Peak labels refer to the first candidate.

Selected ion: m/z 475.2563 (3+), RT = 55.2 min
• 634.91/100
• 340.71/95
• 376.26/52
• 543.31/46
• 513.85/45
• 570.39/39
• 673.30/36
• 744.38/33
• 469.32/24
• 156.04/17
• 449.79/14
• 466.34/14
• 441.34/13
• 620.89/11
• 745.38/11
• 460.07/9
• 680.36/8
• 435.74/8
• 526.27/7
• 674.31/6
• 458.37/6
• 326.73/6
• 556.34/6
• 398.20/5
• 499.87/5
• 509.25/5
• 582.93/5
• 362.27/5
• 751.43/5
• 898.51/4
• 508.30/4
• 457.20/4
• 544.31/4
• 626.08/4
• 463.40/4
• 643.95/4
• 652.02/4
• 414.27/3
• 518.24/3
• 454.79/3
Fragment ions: 156.04 -> y1, 398.20 -> y3, 526.27 -> y4, 673.30 -> y5, 744.38 -> y6, 441.34 -> y7²⁺, 414.27 -> b2, 543.31 -> b3, 680.36 -> b4, 340.71 -> b4²⁺, 751.43 -> b5, 376.26 -> b5²⁺, 898.51 -> b6, 449.79 -> b6²⁺, 513.85 -> b7²⁺, 570.39 -> b8²⁺, 634.91 -> b9²⁺, 508.30 -> y4-H2O, 509.25 -> y4-NH3, 469.32 -> parent-H2O³⁺, 544.31 -> b3 isotope, 674.31 -> y5 isotope, 745.38 -> y6 isotope
Best candidate: [+229.1629]-ALEHAFQLEH
Assignment confidence: confident, 99%
Other possibilities: nothing close
Calculated monoisotopic mass: 1422.7459 Da; Share of listed intensity explained: 85%; From protein: Cytoplasmic dynein 1 heavy chain 1 (DYNC1H1, Q14204); Organism: Homo sapiens; Observed mass: 1422.747 Da; Order not shown by the fragments: A1-L2

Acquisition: Organism of origin: Homo sapiens. Sample details: run type: fraction series; strain: Jurkat; material: cells; health: T-cell acute lymphoblastic leukemia cell line; time: 4 hours; tmt channels: vehicle (DMSO) x3, ALV1 1 µM, ALV2 1 µM; fraction: 4. Proteolysis: trypsin. Spectra were recorded on Orbitrap Fusion Lumos using CID fragmentation. The fragment scans are low resolution (about ±0.5 m/z).